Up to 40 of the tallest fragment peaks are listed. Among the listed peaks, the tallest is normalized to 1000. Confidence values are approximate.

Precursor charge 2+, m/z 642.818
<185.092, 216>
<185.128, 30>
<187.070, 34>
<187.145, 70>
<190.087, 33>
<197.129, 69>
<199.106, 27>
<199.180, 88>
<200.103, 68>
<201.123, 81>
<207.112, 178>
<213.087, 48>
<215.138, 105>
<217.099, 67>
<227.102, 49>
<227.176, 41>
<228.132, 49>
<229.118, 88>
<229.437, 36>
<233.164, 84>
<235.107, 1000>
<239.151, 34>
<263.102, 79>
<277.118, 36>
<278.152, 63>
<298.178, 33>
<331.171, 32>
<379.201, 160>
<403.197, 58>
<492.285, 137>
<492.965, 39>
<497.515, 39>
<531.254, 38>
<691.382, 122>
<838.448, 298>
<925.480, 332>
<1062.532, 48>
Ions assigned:
278.152,y2
379.201,y3
492.285,y4
691.382,y6
838.448,y7
925.480,y8
263.102,b2
235.107,a2
185.092,internal-PS
187.145,internal-LT-CO
197.129,internal-LT-H2O
200.103,internal-AQ
215.138,internal-LT
403.197,internal-PSFA
531.254,internal-PSFAQ
Best candidate: DFPSFAQLTMK
Certainty: 0.99
Modified residues: none | Elemental formula: C59H89N13O17S | Monoisotopic mass: 1283.6220 Da | Matched intensity: 70% | Taxon: Homo sapiens | Measured neutral mass: 1283.621 Da

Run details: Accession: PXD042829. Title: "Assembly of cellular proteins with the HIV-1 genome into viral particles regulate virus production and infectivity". Organism(s): Homo sapiens. Experimental condition: strain: SupT1; material: whole-cell lysate; dataset: whole-cell proteome. Protease for the digest: trypsin. Mass spectrometer: Q Exactive. Where isotope peaks gave a fragment's charge, it was converted to its singly charged m/z.